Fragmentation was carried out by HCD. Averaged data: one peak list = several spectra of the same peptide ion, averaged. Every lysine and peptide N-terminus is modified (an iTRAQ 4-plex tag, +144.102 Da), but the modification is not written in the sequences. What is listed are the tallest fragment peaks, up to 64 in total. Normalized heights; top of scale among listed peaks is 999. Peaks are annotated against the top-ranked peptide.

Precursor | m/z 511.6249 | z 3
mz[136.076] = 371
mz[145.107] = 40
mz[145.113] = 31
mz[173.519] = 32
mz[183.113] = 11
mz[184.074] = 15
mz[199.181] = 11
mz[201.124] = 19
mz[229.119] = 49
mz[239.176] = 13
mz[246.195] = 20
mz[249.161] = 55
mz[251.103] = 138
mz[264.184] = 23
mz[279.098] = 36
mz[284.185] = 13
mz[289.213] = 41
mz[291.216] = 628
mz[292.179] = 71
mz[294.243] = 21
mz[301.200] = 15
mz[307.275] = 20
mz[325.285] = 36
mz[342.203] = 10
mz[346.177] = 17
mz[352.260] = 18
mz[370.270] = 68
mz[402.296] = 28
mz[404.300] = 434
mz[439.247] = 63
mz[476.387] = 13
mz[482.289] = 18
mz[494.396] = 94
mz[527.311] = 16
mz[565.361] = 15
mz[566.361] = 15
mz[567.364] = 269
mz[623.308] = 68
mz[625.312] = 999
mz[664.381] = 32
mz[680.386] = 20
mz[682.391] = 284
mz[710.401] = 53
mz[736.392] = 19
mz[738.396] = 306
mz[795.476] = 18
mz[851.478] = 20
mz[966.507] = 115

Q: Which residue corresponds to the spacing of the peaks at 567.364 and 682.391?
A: Peak-to-peak difference 115.027; matches aspartate (D), residue mass 115.027.

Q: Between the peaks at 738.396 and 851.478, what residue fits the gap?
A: Delta = 113.082; match: leucine or isoleucine (L/I) (residue mass 113.084).

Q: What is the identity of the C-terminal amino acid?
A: Lysine, symbol K.

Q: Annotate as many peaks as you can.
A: y(1) +K 291.216 | y(2) +I 404.300 | y(3) +Y 567.364 | y(3)^2 284.185 | y(4) +D 682.391 | y(5) +L 795.476 | b(1) +F 292.179 | b(2) +F 439.247 | b(4) +AD 625.312 | b(5) +L 738.396 | b(6) +L 851.478 | b(7) +D 966.507 | y(4)-18 664.381 | a(1) 264.184 | a(3) 482.289 | a(5) 710.401 | internal DL-28 201.124 | internal DL 229.119 | internal DY-28 251.103 | internal DY 279.098 | internal DLL 342.203 | imm Y 136.076 | tag ion 145.107

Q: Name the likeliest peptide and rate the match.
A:
1. FFADLLDYIK, 0.99